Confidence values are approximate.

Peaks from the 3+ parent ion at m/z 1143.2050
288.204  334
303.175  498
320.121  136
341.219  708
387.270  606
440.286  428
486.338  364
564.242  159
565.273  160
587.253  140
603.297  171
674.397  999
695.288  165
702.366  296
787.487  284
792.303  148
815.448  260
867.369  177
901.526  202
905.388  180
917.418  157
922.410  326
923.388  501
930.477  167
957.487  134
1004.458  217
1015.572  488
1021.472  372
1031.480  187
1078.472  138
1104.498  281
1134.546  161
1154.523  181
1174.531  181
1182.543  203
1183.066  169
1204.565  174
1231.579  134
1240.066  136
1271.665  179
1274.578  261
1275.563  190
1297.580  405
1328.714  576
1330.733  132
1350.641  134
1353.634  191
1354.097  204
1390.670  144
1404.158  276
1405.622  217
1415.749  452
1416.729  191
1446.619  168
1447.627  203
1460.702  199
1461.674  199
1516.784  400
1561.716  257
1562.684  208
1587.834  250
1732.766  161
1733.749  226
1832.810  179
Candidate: FDPFMNLVIDEC(cam)VEMATSGQQNNIGMVVIR - 90%
Modified residues: carbamidomethylation on C12 | Calculated mass: 3426.6080 Da | Bond coverage: 12 of 29 | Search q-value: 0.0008 | Observed mass: 3426.593 Da | Peptide ends: one end was not made by the enzyme | Order taken from the database: F1-M15, G25-M26, I29-R30
Identified fragments: 674.397 [y6], 387.270 [y3], 1328.714 [y12], 1015.572 [y9], 1415.749 [y13], 440.286 [int. NLVI], 1516.784 [y14], 486.338 [y4], 288.204 [y2], 702.366 [int. PFMNLV], 787.487 [y7], 1587.834 [y15], 1562.684 [b13-H2O], 901.526 [y8], 1271.665 [y11], 603.297 [int. PFMNL]

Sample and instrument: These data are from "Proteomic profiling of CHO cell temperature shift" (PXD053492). Species sampled: Cricetulus griseus. The peptides come from proteins digested with trypsin. Tandem mass spectra were obtained on Orbitrap Eclipse by means of HCD fragmentation.